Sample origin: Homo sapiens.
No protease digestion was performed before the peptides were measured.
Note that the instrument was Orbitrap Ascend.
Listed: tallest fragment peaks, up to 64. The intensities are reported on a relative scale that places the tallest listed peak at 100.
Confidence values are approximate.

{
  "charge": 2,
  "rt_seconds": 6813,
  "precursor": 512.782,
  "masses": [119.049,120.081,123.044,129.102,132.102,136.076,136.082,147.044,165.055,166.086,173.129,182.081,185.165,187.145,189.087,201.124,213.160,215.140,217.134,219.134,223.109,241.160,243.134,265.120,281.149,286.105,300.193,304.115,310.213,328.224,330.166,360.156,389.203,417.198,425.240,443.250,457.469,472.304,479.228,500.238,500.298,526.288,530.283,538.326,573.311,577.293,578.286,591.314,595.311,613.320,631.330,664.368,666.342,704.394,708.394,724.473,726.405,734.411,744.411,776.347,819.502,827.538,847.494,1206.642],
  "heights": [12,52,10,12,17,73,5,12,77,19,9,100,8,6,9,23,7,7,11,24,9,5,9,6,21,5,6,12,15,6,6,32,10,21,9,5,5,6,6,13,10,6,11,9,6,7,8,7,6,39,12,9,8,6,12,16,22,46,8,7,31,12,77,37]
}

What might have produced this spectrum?
STDILTLVY
Match confidence: 0.99
Could also be: nothing close

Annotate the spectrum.
mz,ion
136.076,imm(Y)
182.081,y1
189.087,b2
281.149,y2
286.105,b3-H2O
304.115,b3
310.213,internal-ILT-H2O
328.224,internal-ILT
330.166,internal-TDI
389.203,a4
417.198,b4
443.250,internal-TDIL
530.283,b5
613.320,b6-H2O
631.330,b6
726.405,b7-H2O
744.411,b7